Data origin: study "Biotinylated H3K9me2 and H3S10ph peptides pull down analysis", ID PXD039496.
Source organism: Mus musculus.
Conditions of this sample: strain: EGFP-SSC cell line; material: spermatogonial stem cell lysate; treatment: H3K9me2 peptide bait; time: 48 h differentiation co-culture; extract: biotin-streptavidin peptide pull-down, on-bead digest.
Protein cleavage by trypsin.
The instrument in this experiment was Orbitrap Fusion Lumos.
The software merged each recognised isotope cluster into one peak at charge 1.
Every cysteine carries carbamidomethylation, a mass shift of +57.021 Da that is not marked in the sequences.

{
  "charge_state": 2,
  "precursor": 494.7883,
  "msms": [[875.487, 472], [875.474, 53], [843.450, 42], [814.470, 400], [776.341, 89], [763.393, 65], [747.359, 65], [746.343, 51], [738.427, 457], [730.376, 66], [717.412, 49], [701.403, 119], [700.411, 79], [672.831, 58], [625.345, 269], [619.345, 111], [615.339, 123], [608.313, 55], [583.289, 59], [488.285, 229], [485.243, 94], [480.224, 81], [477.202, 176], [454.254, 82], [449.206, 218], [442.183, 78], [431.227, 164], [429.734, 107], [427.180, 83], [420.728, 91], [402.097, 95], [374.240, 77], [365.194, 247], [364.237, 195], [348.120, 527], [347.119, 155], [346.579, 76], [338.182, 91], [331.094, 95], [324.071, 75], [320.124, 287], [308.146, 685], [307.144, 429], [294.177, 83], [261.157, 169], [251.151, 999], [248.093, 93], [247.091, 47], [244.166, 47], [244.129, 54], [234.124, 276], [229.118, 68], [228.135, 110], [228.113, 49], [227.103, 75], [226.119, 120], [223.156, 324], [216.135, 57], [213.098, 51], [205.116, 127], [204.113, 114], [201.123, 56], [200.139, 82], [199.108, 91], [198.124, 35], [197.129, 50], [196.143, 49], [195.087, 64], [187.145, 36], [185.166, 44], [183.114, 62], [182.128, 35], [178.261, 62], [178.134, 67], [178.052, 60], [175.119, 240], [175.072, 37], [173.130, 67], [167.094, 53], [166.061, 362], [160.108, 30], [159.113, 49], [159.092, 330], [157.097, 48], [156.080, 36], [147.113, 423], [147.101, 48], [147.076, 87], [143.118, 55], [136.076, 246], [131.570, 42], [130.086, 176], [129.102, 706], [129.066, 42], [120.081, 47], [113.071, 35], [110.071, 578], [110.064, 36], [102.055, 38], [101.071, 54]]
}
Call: IHLHNLNK
Probability: 99%
Competing matches: none close
Modifications: none
Chemical formula: C44H73N15O11
Theoretical neutral mass: 987.5614 Da
Matched intensity: 39%
Measured neutral mass: 987.562 Da
Annotation: 110.071 imm. H, 129.102 y1-H2O, 130.086 y1-NH3, 147.113 y1, 223.156 a2, 244.129 y2-NH3, 251.151 b2, 261.157 y2, 364.237 b3, 365.194 int LHN, 374.240 y3, 429.734 y7-NH3++, 488.285 y4, 608.313 y5-NH3, 615.339 b5, 625.345 y5, 738.427 y6, 875.487 y7